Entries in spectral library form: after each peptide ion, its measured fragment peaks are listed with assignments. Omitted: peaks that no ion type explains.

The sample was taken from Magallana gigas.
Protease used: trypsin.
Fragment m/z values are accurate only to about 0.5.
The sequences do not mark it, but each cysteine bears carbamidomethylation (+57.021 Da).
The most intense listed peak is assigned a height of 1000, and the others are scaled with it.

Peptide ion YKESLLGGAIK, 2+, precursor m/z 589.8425
580.6 : 1000 (p-18^2), 887.5 : 830 (y9), 460.3 : 395 (b9^2), 758.5 : 390 (y8), 888.5 : 258 (y9 M+1), 558.4 : 173 (y6), 445.4 : 151 (y5), 421.3 : 136 (b3), 759.5 : 136 (y8 M+1), 734.4 : 133 (b6),
292.3 : 131 (b2)
Est. probability: 99%

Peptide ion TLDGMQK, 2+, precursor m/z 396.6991
578.3 : 1000 (y5), 388.0 : 361 (p-18^2), 187.2 : 311 (a2), 215.2 : 250 (b2), 579.3 : 222 (y5 M+1), 387.1 : 219 (b4), 463.3 : 62 (y4), 369.3 : 24 (b4-18)
Est. probability: 85%